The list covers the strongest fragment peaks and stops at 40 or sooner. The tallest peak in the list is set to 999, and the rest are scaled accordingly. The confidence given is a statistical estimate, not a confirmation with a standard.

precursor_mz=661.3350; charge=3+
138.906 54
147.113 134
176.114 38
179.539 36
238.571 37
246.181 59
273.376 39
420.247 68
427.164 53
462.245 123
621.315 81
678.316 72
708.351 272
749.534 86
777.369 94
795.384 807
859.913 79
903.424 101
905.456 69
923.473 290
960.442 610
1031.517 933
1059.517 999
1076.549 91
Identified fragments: y1 +K 147.11 | y2 +V 246.18 | y4 +SS 420.25 | y7 +GGS 621.32 | y8 +S 708.35 | y9 +S 795.38 | y10 +K 923.47 | y10++ 462.25 | b11 903.42 | b12 +G 960.44 | b13 +V 1059.52 | y9-H2O 777.37 | y10-H2O 905.46 | b21-H2O++ 859.91 | a13 1031.52
Putative peptide: GSIGGRGSSSGGVKSSGGSSSVK
Est. probability: 90%
Mods: none | Theoretical neutral mass: 1980.9825 Da | Share of listed intensity explained: 90% | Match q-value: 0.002 | Protein's organism: Homo sapiens

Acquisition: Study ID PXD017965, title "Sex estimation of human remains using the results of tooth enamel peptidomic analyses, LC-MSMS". The analysed material came from Homo sapiens. Experimental condition: material: tooth enamel (archaeological remains). The analysis was done without digesting the sample with a protease. The peptides were measured on Q Exactive.